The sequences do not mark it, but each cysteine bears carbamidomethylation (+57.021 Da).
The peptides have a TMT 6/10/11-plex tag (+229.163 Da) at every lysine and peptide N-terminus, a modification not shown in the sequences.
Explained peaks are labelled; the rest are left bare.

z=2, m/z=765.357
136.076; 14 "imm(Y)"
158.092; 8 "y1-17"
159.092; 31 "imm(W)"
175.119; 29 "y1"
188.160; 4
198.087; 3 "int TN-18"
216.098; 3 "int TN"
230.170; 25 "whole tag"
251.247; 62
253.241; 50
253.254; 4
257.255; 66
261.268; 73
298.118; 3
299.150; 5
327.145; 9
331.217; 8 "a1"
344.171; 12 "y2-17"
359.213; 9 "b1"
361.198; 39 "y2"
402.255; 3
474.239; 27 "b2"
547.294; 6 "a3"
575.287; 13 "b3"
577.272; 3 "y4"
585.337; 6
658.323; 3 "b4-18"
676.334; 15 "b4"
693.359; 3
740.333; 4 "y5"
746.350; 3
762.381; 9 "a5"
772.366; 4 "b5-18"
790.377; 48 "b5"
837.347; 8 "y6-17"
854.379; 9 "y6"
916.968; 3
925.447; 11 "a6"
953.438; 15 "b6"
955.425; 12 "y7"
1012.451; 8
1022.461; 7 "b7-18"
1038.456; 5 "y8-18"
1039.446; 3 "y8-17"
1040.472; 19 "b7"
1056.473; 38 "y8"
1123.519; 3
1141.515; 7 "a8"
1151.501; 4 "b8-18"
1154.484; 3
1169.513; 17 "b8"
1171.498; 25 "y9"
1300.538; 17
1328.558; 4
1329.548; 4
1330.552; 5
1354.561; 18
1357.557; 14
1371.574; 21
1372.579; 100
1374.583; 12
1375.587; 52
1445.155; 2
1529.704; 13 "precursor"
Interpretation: EDTTNYSEWR
Est. probability: 99%
Protein's organism: Mytilus galloprovincialis; Measured neutral mass: 1528.699 Da; Residues the ladder does not order: none

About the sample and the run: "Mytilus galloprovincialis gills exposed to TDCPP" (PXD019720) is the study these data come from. Species sampled: Mytilus galloprovincialis. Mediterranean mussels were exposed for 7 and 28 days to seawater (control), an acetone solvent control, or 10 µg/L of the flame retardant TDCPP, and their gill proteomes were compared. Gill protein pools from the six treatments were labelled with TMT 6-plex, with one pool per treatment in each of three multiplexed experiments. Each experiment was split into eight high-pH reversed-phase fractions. Experimental condition: run type: fraction series; material: gills; mixed conditions: control, solvent control (acetone) and TDCPP 10 µg/L at 7 and 28 days; extract: high pH reversed-phase peptide fraction; fraction: fraction 1. The protease here was trypsin. The experiment used LTQ Orbitrap Elite as its mass spectrometer.